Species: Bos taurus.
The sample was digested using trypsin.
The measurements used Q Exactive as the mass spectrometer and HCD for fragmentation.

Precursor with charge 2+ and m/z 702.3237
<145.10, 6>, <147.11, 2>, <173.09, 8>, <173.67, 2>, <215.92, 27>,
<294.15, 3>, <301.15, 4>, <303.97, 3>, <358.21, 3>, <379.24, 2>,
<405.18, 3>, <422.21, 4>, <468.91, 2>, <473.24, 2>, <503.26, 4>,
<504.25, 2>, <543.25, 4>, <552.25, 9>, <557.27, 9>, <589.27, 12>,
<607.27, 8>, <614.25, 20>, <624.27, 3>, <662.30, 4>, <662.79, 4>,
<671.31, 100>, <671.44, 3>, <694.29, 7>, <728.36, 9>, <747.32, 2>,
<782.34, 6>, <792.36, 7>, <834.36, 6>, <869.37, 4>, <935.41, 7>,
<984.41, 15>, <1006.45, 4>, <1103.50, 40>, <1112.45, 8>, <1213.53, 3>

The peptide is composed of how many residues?
It has 13 residues.

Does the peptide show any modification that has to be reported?
None.

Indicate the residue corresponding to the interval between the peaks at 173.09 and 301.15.
That is a gap of 128.06, so it matches glutamine (Q) (residue mass 128.06).

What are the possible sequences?
TAQPATSEDAQER
Reliability: 99%
Could also be: n/a

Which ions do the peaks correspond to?
503.26,y4
747.32,y6
834.36,y7
935.41,y8
1006.45,y9
1103.50,y10
552.25,y10++
173.09,b2
301.15,b3
543.25,y10-H2O++
607.27,y11-H2O++
145.10,a2

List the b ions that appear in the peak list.
b2 and b3.

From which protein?
Niban apoptosis regulator 1 (NIBAN1, F1N2F1), residues 991 to 1003.

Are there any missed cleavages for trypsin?
No site was missed.